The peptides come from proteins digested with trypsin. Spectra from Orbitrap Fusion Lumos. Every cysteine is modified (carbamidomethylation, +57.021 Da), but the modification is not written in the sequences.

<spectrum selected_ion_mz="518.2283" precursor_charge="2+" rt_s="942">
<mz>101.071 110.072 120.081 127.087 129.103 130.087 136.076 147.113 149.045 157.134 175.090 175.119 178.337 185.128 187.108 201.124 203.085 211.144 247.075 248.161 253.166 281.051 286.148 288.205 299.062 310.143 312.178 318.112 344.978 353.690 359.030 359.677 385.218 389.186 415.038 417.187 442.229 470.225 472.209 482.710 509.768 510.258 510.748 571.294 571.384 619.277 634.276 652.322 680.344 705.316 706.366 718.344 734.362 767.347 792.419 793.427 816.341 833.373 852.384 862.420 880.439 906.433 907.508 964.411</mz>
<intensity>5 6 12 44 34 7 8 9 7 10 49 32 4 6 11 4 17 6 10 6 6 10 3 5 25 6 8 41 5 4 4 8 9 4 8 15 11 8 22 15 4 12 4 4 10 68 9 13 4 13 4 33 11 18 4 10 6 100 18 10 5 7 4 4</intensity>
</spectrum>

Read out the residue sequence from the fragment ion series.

The precursor sits at m/z 518.2283 with charge 2+, so the neutral mass is 1034.442 Da.

Reading the y ions from the C-terminus, with water plus a proton (19.018) as the start:
y1 175.119: +156.101 = R
y2 312.178: +137.059 = H
y3 472.209: +160.031 = C(+57.02)
y4 619.277: +147.068 = F
y5 718.344: +99.067 = V
y6 833.373: +115.029 = D
y7 964.411: +131.038 = M
From: last y ion; to: whole peptide (MH+); difference: 71.04 = A

For the b series, read from the N-terminus and start from a proton (1.007):
b2 203.085: +202.078 = perhaps A + M, or D + S, or T + T (order unknown)
b3 318.112: +115.027 = D

We match the spectrum to AMDVFCHR, calculated mass 1034.443 Da.

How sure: very strong, 99%
Annotated peaks: 110.072 imm. H, 120.081 imm. F, 175.090 a(2), 175.119 y(1), 203.085 b(2), 247.075 MD internal, 310.143 y(4)(2+), 312.178 y(2), 318.112 b(3), 359.677 y(5)(2+), 472.209 y(3), 482.710 y(7)(2+), 619.277 y(4), 718.344 y(5), 816.341 y(6)-NH3, 833.373 y(6), 964.411 y(7)
Likely interfering peptide: IRDWYQR, charge 2, m/z 518.77; its peaks: 385.218 b(3), 652.322 y(4), 734.362 b(5), 767.347 y(5), 862.420 b(6)